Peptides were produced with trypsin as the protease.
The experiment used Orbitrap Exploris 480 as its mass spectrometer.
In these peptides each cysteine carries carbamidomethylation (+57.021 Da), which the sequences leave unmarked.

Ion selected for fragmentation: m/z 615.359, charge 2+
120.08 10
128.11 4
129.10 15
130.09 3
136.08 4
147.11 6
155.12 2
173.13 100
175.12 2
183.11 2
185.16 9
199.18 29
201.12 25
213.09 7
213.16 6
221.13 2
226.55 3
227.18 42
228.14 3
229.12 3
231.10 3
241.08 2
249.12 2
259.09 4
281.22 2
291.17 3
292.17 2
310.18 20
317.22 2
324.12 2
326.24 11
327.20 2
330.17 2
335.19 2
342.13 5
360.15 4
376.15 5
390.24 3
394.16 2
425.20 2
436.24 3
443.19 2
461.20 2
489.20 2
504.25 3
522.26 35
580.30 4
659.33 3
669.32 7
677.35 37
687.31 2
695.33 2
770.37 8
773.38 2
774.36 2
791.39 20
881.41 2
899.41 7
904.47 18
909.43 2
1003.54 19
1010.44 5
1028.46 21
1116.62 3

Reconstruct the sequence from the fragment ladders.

The precursor at m/z 615.359, charge 2+, has a neutral mass of 1228.703 Da.

y series, reading in from the C-terminus, initial value water plus a proton (19.018):
y1 147.11: +128.09 = K
y3 335.19: +188.08 = a gap that may be G + M, or S + T (this step gives no order)
y4 436.24: +101.05 = T
y6 580.30: +144.06 = a gap that may be G + S (this step gives no order)
y7 677.35: +97.05 = P
y8 791.39: +114.04 = N
y9 904.47: +113.08 = L/I
y10 1003.54: +99.07 = V
y11 1116.62: +113.08 = L/I
The last y ion falls 113.09 short of MH+, which corresponds to L/I

From a start of one proton (1.007), the b ions read from the N-terminal end:
b2 227.18: +226.17 = a gap consistent with L/I + L/I
b3 326.24: +99.06 = V

So far the sequence reads LLVLNP[144.06]T[188.08]K, with masses in place of the unread parts. Leu and Ile weigh the same, so both are written L.

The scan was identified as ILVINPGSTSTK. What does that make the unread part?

The gap of 144.06 is GS, calculated 144.053.
The gap of 188.08 is ST, calculated 188.080.
Calculated mass 1228.703 Da; observed 1228.703 Da.

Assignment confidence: 99%
Fragment assignments: y1-H2O at 129.10 | y1-NH3 at 130.09 | y1 at 147.11 | a2 at 199.18 | b2 at 227.18 | b3 at 326.24 | int(VIN) at 327.20 | y7-H2O++ at 330.17 | y3 at 335.19 | y4 at 436.24 | y6 at 580.30 | y7-H2O at 659.33 | y7 at 677.35 | y8-H2O at 773.38 | y8-NH3 at 774.36 | y8 at 791.39 | y9 at 904.47 | y10 at 1003.54 | y11 at 1116.62
Apparently also in the isolation window: TVEETFPDYK (2+), giving b2 at 201.12 | y2 at 310.18 | y3 at 425.20 | y4 at 522.26 | y5 at 669.32 | y6 at 770.37 | y7 at 899.41 | y8 at 1028.46